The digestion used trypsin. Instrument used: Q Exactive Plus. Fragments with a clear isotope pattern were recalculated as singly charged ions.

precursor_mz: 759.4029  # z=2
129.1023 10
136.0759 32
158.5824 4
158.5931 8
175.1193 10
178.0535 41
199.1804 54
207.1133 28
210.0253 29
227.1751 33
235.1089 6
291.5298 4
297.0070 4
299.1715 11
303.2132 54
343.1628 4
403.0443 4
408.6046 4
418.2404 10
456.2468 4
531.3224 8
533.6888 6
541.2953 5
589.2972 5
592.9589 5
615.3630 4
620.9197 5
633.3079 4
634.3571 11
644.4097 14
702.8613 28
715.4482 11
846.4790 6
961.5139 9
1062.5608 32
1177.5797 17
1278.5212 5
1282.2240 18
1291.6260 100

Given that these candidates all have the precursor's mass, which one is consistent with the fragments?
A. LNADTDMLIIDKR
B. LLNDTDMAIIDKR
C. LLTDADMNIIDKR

B (LLNDTDMAIIDKR). Matched b and y ions by option: 7 for A, 15 for B and 8 for C.

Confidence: confident
Assignments: y11 = 1291.6260; a2 = 199.1804; y2 = 303.2132; b2 = 227.1751; y9 = 1062.5608; y12++ = 702.8613; y10 = 1177.5797; y5 = 644.4097; y6 = 715.4482; y3 = 418.2404; y1 = 175.1193; y8 = 961.5139; y4 = 531.3224; y7 = 846.4790; y10++ = 589.2972; b4 = 456.2468; int. LND = 343.1628